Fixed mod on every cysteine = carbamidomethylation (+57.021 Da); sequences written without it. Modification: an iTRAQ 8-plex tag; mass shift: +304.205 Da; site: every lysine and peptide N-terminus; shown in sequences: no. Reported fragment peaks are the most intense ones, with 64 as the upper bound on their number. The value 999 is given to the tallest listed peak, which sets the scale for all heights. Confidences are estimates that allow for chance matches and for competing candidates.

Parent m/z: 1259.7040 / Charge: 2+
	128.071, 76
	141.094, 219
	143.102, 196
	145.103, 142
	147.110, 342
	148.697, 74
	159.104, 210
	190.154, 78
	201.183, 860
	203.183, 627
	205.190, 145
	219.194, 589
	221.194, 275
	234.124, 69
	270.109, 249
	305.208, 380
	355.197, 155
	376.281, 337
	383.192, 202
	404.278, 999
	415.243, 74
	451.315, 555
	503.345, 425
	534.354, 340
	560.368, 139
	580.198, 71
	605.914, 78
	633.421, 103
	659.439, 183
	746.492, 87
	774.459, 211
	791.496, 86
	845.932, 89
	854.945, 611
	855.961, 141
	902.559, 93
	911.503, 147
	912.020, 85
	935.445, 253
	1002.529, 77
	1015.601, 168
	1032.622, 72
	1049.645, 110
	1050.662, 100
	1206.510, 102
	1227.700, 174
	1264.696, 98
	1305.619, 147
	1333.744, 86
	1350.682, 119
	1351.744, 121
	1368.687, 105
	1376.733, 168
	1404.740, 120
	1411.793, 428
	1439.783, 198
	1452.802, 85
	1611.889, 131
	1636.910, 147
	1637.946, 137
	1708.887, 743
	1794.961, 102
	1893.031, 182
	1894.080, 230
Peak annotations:
y1+ +K 451.315
b1+ +V 404.278
b2+ +V 503.345
b3+ +G 560.368
b4+ +V 659.439
b5+ +D 774.459
b11+ 1439.783
b14+ +PGD 1708.887
b14++ 854.945
y2-CH4SO+ 534.354
y3-CH4SO+ 633.421
y7-CH4SO+ 1015.601
b9-NH3+ 1264.696
b14-H2O++ 845.932
a1+ 376.281
a11+ 1411.793
precursor-CH4SO++ 1227.700
int(PGD) 270.109
int(PGDI) 383.192
whole tag 305.208
Sequence: VVGVDRFGFSAPGDIVM[Oxidation]K
Match confidence: high, 99%
Modifications: oxidation on M17
Precursor mass error: +2.4 ppm
Cleavages seen: 8 of 17
Protein match: Transketolase (PTTT1_LOCUS46362, A0A8J9SVE5)
Residues: 645-662
Observed mass: 2517.393 Da
Order not shown by the fragments: R6-A11, P12-D14, I15-M17

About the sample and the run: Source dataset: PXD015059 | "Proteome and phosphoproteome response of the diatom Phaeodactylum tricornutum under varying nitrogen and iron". The sample was prepared from Phaeodactylum tricornutum. Recorded for this sample: material: cells. The digesting enzyme was trypsin. Instrument for these spectra: LTQ Orbitrap Velos.